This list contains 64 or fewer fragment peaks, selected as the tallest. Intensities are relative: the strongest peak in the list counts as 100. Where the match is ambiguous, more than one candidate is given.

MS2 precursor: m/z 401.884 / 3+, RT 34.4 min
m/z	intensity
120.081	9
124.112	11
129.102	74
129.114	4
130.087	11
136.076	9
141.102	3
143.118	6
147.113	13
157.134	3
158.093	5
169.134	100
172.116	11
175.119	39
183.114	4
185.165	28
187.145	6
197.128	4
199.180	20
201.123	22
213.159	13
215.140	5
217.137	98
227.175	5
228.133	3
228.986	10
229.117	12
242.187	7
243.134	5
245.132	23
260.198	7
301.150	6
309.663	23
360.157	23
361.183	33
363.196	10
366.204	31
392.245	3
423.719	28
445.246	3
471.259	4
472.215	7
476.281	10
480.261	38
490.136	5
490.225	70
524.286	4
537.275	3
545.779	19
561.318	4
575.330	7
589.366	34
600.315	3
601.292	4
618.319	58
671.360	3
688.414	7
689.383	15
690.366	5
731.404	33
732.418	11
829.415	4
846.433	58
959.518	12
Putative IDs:
1. LMLDLKEGER - 0.99
Modifications: none; Calculated mass: 1202.6329 Da; Backbone bonds with an ion: 8 of 9; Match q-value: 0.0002; Measured neutral mass: 1202.630 Da; Residues whose order the peaks leave open: G8-E9
Labelled peaks:
120.081	9	n/a
124.112	11	n/a
129.102	74	n/a
129.114	4	immonium R
130.087	11	n/a
136.076	9	n/a
141.102	3	n/a
143.118	6	n/a
147.113	13	n/a
157.134	3	n/a
158.093	5	y1-NH3
169.134	100	n/a
172.116	11	n/a
175.119	39	y1
183.114	4	n/a
185.165	28	n/a
187.145	6	n/a
197.128	4	n/a
199.180	20	n/a
201.123	22	LD-CO internal
213.159	13	n/a
215.140	5	n/a
217.137	98	a2
227.175	5	n/a
228.133	3	n/a
228.986	10	n/a
229.117	12	LD internal
242.187	7	LK internal
243.134	5	n/a
245.132	23	b2
260.198	7	n/a
301.150	6	y5-NH3++
309.663	23	y5++
360.157	23	MLD internal
361.183	33	y3
363.196	10	n/a
366.204	31	y6++
392.245	3	n/a
423.719	28	y7++
445.246	3	n/a
471.259	4	y8-H2O++
472.215	7	y4-H2O
476.281	10	n/a
480.261	38	y8++
490.136	5	n/a
490.225	70	y4
524.286	4	n/a
537.275	3	n/a
545.779	19	y9++
561.318	4	n/a
575.330	7	n/a
589.366	34	n/a
600.315	3	y5-H2O
601.292	4	y5-NH3
618.319	58	y5
671.360	3	n/a
688.414	7	n/a
689.383	15	n/a
690.366	5	n/a
731.404	33	y6
732.418	11	n/a
829.415	4	n/a
846.433	58	y7
959.518	12	y8

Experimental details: Sample conditions: organism: Metallosphaera javensis; material: whole cells; treatment: none (host monoculture). Cleavage enzyme: trypsin. How were the spectra acquired? On Orbitrap Exploris 480, using HCD.